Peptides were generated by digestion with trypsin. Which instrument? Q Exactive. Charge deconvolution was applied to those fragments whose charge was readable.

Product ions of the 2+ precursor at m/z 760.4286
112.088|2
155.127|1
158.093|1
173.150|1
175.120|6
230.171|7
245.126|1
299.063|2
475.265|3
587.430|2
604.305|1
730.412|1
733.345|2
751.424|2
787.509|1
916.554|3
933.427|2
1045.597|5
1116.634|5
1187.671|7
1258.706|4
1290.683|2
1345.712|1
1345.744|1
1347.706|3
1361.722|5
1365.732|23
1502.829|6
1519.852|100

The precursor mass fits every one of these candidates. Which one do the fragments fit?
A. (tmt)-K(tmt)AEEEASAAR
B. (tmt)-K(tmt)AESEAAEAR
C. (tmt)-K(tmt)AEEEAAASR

Pick C, (tmt)-K(tmt)AEEEAAASR.

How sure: very strong, 99%
Peak identities: R-NH3 immonium (112.088), y1-NH3 (158.093), y1 (175.120), tag ion (230.171), y2-NH3 (245.126), y5 (475.265), b1 (587.430), y6 (604.305), y7 (733.345), prec-H2O 2+ (751.424), b3 (787.509), b4 (916.554), y9 (933.427), b5 (1045.597), b6 (1116.634), b7 (1187.671), b8 (1258.706), b9 (1345.744), prec (1519.852)